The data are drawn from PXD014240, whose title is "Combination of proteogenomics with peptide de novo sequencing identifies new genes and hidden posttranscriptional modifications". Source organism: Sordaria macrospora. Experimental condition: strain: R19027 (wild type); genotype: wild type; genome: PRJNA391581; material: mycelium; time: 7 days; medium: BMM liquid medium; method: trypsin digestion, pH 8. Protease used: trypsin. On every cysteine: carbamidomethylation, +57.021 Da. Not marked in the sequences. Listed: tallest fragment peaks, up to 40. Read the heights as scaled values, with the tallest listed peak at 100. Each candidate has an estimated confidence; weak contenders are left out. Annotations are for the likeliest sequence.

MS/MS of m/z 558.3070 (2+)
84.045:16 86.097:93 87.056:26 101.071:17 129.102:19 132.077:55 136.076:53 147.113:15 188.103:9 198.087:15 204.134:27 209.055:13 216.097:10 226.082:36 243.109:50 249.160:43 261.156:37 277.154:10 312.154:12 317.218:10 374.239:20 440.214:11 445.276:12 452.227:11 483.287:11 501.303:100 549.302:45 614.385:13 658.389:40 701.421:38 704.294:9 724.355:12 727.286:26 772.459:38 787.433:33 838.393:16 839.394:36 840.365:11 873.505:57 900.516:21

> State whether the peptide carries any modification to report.
No modification to report.

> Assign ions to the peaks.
{"501.303": "y5", "86.097": "immonium L/I", "873.505": "y9", "243.109": "b2", "549.302": "precursor-H2O++", "701.421": "y7", "772.459": "y8", "226.082": "b2-NH3", "204.134": "y2", "87.056": "a1", "129.102": "y1-H2O", "101.071": "immonium Q", "84.045": "immonium Q-NH3", "147.113": "y1", "614.385": "y6", "483.287": "y5-H2O", "317.218": "y3"}

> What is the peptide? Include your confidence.
NQTASLPSLGK, probability 99%
Apparently also in the isolation window: QSLEVNALGGK, 2+, precursor 558.31. Ions: b2 216.097, y3 261.156, y4 374.239, y5 445.276, y7 658.389, y8 787.433, y9 900.516